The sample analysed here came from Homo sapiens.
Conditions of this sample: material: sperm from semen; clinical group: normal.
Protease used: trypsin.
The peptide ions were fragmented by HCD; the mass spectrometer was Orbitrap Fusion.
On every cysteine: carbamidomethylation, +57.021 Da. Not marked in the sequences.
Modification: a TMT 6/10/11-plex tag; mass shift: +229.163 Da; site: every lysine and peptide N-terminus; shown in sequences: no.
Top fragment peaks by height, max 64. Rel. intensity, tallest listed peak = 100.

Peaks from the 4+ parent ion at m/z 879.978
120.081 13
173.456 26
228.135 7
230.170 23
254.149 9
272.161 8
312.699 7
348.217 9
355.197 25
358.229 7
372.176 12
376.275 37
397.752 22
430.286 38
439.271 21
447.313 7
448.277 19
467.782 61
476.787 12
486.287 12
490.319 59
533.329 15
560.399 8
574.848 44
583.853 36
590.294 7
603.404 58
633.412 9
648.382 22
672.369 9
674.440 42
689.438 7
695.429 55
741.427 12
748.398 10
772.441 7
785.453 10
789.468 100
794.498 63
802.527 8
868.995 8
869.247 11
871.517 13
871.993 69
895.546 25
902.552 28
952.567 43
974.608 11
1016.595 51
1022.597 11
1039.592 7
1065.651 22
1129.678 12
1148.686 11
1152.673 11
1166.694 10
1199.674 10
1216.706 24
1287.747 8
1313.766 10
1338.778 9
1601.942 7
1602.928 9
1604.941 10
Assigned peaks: 376.275 y1+ +K; 490.319 y2+ +N; 603.404 y3+ +I; 674.440 y4+ +A; 789.468 y5+ +N[+0.9840]; 902.552 y6+ +L; 1016.595 y7+ +N; 1129.678 y8+ +I; 1216.706 y9+ +S; 1287.747 y10+ +A; 748.398 y27++++; 430.286 b2+ +TV; 695.429 b5+ +PPA; 794.498 b6+ +V; 895.546 b7+ +T; 952.567 b8+ +G; 1065.651 b9+ +I; 1166.694 b10+ +T; 1313.766 b11+ +F; 772.441 y5-NH3+; 1199.674 y9-NH3+; 1148.686 b10-H2O+; 228.135 int. IN; 254.149 int. AVT-H2O; 272.161 int. AVT; 120.081 immonium F; 230.170 cleaved tag
Proposed peptides:
#1 TVPPAVTGITFLSGGQSEEEASINLN[+0.9840]AINK (very high, 99%)
Formula: C149[13C]8H256N36[15N]2O52; Calculated monoisotopic mass: 3515.8765 Da; Bonds covered: 19 of 29; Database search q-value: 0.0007; Precursor neutral mass: 3515.883 Da; Residues the ladder does not order: T1-V2, P4-A5, L12-E20